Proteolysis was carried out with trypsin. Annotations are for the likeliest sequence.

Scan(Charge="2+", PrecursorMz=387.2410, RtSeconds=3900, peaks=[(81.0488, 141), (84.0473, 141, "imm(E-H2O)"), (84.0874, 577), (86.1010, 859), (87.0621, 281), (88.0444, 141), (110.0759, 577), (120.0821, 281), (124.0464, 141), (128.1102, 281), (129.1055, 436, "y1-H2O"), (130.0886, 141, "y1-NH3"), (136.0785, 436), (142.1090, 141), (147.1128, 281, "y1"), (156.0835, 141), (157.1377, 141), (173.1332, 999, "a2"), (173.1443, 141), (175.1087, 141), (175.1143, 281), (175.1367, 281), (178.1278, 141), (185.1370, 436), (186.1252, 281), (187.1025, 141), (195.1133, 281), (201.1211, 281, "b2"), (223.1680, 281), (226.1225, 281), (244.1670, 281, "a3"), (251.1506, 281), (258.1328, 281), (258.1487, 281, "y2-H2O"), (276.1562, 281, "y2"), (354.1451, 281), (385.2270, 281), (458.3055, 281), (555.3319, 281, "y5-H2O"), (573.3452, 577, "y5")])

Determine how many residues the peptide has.
It contains 7 residues.

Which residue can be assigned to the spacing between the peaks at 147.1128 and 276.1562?
Observed difference: 129.0434. Matching residue: glutamate (E). Residue mass: 129.0426.

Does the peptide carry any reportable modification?
Negative.

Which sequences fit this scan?
SIALIEK
Conf.: good, 95%
Also possible: none